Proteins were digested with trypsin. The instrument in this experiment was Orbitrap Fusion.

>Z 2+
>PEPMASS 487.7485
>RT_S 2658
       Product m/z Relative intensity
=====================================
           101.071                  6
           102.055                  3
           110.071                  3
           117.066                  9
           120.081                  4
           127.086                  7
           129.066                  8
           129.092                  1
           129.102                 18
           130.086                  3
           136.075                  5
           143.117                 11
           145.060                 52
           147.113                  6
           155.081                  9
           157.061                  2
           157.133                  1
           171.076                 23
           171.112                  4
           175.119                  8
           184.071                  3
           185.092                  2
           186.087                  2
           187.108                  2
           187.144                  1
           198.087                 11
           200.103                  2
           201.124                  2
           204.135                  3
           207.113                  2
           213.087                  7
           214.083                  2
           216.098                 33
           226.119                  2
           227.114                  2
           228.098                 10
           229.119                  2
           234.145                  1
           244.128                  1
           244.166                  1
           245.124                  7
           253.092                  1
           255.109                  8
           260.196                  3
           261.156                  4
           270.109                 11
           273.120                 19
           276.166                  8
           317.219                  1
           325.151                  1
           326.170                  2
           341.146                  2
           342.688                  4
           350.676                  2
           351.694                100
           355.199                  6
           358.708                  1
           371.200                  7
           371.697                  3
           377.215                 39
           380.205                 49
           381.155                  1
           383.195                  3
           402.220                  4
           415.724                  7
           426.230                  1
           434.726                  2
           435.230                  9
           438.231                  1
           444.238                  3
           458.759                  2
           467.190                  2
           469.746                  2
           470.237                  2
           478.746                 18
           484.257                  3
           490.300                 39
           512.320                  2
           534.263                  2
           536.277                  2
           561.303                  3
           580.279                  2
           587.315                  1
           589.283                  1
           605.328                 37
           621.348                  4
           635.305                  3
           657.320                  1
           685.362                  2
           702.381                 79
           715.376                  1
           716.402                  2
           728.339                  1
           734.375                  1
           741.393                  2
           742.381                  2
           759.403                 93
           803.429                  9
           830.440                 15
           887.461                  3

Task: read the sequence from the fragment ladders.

Precursor (2+) at m/z 487.7485: neutral mass 973.482 Da.

From a start of water plus a proton (19.018), the y ions read from the C-terminal end:
y1 175.119: +156.101 = R
y2 276.166: +101.047 = T
y3 377.215: +101.049 = T
y4 490.300: +113.085 = L/I
y5 605.328: +115.028 = D
y6 702.381: +97.053 = P
y7 759.403: +57.022 = G
y8 830.440: +71.037 = A
y9 887.461: +57.021 = G
Delta (MH+ - last y): 87.03 = S

Start at 1.007 (a proton) and follow the b series from the N-terminus:
b2 145.060: +144.053 = a gap, perhaps G + S
b3 216.098: +71.038 = A
b4 273.120: +57.022 = G

For the matched peptide, SGAGPDLTTR, the calculated mass is 973.483 Da. Caveat: nothing in these steps tells L from I.

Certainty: very high, 99%
Fragment annotation:
351.69: y6^2
759.40: y7
702.38: y6
145.06: b2
380.21: y7^2
377.22: y3
490.30: y4
605.33: y5
216.10: b3
273.12: b4
478.75: precursor-H2O^2
830.44: y8
270.11: int(GPD)
198.09: b3-H2O
117.07: a2
155.08: int(GP)
435.23: y9-H2O^2
276.17: y2
255.11: b4-H2O
175.12: y1
129.07: int(GA)
415.72: y8^2
213.09: int(PD)
127.09: int(GP-CO)
371.20: y7-H2O^2
245.12: a4
101.07: int(GA-CO)
342.69: y6-H2O^2
383.20: int(GPDL)
444.24: y9^2
887.46: y9
229.12: int(DL)
186.09: int(GAG)
185.09: int(PD-CO)
742.38: y7-NH3
226.12: int(AGP)
467.19: b6-H2O
580.28: b7-H2O
326.17: int(PDL)
341.15: int(AGPD)
201.12: int(DL-CO)
741.39: y7-H2O
587.32: y5-H2O